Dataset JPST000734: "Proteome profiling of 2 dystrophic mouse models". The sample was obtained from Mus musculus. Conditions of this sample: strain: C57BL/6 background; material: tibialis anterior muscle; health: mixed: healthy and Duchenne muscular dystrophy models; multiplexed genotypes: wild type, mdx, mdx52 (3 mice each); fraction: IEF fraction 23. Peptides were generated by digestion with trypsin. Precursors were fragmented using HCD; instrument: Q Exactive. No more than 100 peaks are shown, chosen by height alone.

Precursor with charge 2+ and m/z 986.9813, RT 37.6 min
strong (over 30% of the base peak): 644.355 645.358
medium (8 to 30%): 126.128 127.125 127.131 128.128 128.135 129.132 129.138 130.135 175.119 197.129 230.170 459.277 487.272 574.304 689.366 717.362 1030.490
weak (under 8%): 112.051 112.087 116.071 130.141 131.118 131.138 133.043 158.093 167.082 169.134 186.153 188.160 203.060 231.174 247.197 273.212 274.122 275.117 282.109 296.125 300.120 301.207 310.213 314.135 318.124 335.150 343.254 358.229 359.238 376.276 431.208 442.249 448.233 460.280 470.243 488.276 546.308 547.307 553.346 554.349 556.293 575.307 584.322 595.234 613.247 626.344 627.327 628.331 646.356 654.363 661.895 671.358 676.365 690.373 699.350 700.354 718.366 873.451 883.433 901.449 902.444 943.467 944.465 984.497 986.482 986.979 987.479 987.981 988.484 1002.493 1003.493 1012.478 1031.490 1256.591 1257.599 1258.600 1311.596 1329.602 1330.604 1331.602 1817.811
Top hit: [TMT6plex]-AGESE[Methyl]PSEPSDPVLC[Carbamidomethyl]R [90%]
Formula: C79[13C]4H134N21[15N]O31S; Calculated mass: 1971.9411 Da; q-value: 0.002; Source protein: Titin (Ttn, A2ASS6); Protein positions: 15852-15867; Taxon: Mus musculus; Observed mass: 1971.948 Da; Order not fixed by the main ion series: P6-S7, P9-D11, P12-V13
Interpreted peaks:
644.355 y5+
645.358 y5+ isotope
230.170 tag ion
487.272 b3+
574.304 b4+
128.128 reporter ion
717.362 b5+
129.132 reporter ion
129.138 reporter ion
175.119 y1+
689.366 a5+
126.128 reporter ion
459.277 a3+
128.135 reporter ion
130.135 reporter ion
127.131 reporter ion
197.129 PV internal
1030.490 b8+
127.125 reporter ion
1329.602 b11+
301.207 b1+
273.212 a1+
130.141 reporter ion
943.467 y8+
169.134 PV-CO internal
646.356 y5+ 2nd isotope
318.124 y2-NH3+
627.327 y5-NH3+
431.208 y3-NH3+
987.479 p++ isotope
575.307 b4+ isotope
546.308 a4+
1330.604 b11+ isotope
718.366 b5+ isotope
358.229 b2+
986.979 p++
690.373 a5+ isotope
556.293 b4-H2O+
1031.490 b8+ isotope
274.122 LC[Carbamidomethyl] internal
131.138 reporter ion
310.213 PVL internal
1002.493 a8+
488.276 b3+ isotope
944.465 y8+ isotope
628.331 y5-NH3+ isotope
335.150 y2+
901.449 b7+
300.120 PSD internal
987.981 p++ 2nd isotope
699.350 b5-H2O+
158.093 y1-NH3+
470.243 PVLC[Carbamidomethyl] internal
613.247 PSEPSD internal
1256.591 y11+
988.484 p++ 3rd isotope
282.109 PSD-H2O internal
296.125 PSE-H2O internal
1012.478 b8-H2O+
460.280 a3+ isotope
448.233 y3+
314.135 PSE internal
873.451 a7+
1257.599 y11+ isotope
1331.602 b11+ 2nd isotope
1003.493 a8+ isotope
112.087 immonium R-NH3
133.043 immonium C(cam)
231.174 tag ion isotope
883.433 b7-H2O+
700.354 b5-H2O+ isotope
1311.596 b11-H2O+
547.307 a4+ isotope
902.444 b7+ isotope
1258.600 y11+ 2nd isotope